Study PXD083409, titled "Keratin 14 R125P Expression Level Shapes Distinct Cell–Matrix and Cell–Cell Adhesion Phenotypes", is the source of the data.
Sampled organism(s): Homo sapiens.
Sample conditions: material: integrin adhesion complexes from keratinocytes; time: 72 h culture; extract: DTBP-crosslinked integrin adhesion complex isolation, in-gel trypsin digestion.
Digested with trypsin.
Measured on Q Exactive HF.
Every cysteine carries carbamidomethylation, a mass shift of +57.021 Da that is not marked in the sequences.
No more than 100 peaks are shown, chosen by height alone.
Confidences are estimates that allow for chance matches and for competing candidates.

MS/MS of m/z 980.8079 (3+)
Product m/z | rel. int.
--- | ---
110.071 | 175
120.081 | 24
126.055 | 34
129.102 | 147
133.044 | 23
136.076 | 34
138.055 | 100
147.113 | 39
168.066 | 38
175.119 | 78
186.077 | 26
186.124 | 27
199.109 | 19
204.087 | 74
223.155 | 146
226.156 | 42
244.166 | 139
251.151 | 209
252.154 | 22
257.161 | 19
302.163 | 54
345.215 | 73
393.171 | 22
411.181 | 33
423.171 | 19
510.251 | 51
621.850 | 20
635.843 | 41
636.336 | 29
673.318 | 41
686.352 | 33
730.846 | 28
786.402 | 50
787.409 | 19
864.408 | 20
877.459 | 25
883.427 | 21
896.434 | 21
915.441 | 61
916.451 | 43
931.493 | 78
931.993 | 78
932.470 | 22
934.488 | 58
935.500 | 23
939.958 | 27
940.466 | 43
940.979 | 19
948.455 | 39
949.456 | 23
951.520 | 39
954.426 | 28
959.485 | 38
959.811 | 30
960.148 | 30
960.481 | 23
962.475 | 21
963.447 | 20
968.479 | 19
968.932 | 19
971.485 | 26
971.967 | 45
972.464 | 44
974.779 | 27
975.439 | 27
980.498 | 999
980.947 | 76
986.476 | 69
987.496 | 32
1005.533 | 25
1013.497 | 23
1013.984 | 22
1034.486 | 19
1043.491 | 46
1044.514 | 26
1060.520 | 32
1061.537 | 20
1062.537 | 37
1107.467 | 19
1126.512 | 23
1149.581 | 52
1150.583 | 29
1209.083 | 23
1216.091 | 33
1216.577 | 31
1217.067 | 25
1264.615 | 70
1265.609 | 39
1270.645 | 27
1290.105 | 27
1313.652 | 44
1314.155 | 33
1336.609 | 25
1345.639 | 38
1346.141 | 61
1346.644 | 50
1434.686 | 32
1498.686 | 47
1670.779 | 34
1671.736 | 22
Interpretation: HLCVYLEAGKVTASM[Oxidation]DSGAGGTSTSVTPK - 99%
Molecular formula: C123H202N34O45S2; Theoretical neutral mass: 2939.4005 Da; Precursor mass error: +0.5 ppm; Backbone bonds with an ion: 20 of 28; Taxon: Homo sapiens
Fragment matches:
* 110.071 = H immonium
* 129.102 = y(1)-H2O
* 133.044 = C(cam) immonium
* 136.076 = Y immonium
* 147.113 = y(1)
* 186.124 = GK internal
* 199.109 = TP internal
* 223.155 = a(2)
* 226.156 = y(2)-H2O
* 244.166 = y(2)
* 251.151 = b(2)
* 252.154 = b(2) M+1
* 257.161 = AGK internal
* 345.215 = y(3)
* 393.171 = b(3)-H2O
* 411.181 = b(3)
* 423.171 = CVY internal
* 510.251 = b(4)
* 635.843 = b(11)++
* 673.318 = b(5)
* 686.352 = b(12)++
* 786.402 = b(6)
* 787.409 = b(6) M+1
* 877.459 = y(9)
* 896.434 = b(16)++
* 915.441 = b(7)
* 916.451 = b(7) M+1
* 934.488 = y(10)
* 939.958 = b(17)++
* 940.466 = y(20)-H2O++
* 968.479 = b(8)-H2O
* 986.476 = b(8)
* 987.496 = y(11)-H2O
* 1005.533 = y(11)
* 1013.497 = y(22)++
* 1043.491 = b(9)
* 1044.514 = y(12)-H2O
* 1062.537 = y(12)
* 1149.581 = y(13)
* 1150.583 = y(13) M+1
* 1216.091 = y(25)++
* 1264.615 = y(14)
* 1265.609 = y(14) M+1
* 1270.645 = b(11)
* 1290.105 = b(26)-NH3++
* 1336.609 = y(27)-H2O++
* 1345.639 = y(27)++
* 1346.141 = y(27)++ M+1
* 1346.644 = y(27)++ M+2
* 1498.686 = y(16)
* 1670.779 = y(18)